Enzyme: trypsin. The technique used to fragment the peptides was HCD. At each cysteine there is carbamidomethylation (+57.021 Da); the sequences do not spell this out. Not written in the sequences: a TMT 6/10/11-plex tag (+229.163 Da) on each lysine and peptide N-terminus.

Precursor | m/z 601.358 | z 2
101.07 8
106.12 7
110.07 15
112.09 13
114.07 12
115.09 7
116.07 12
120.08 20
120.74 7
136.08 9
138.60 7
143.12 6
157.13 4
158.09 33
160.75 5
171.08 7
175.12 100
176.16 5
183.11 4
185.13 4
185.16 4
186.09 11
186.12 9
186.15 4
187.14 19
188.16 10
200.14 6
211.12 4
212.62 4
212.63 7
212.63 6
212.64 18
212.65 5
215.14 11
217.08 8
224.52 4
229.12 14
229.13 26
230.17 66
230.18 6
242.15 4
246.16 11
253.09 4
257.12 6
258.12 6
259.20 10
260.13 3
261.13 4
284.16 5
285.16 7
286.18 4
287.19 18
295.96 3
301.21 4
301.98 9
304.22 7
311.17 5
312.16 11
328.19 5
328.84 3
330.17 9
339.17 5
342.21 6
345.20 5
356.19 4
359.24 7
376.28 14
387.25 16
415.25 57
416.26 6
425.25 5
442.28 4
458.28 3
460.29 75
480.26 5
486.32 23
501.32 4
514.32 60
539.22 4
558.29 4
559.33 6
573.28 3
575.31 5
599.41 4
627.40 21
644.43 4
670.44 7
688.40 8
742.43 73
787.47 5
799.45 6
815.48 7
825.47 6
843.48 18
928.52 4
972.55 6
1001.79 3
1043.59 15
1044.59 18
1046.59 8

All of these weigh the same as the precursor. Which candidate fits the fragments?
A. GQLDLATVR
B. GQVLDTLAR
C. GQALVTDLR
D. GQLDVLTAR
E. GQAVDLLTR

Choice B (GQVLDTLAR). The counts of b and y ions that match are 5 for A, 13 for B, 4 for C, 7 for D and 4 for E.

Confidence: secure, 99%
Fragment assignments: immonium Q (101.07), immonium R-NH3 (112.09), int LA-CO (157.13), y1-NH3 (158.09), y1 (175.12), int LA (185.13), int TL-CO (187.14), int TL (215.14), int DT (217.08), int LD (229.12), y2-NH3 (229.13), intact tag (230.17), y2 (246.16), a1 (259.20), int TLA (286.18), b1 (287.19), int LDT-H2O (312.16), int VLD (328.19), int LDT (330.17), y3-NH3 (342.21), y3 (359.24), a2 (387.25), b2 (415.25), y4-H2O (442.28), y4 (460.29), a3 (486.32), b3 (514.32), y5-NH3 (558.29), y5 (575.31), a4 (599.41), b4 (627.40), y6 (688.40), b5 (742.43), y7 (787.47), a6 (815.48), b6-H2O (825.47), b6 (843.48)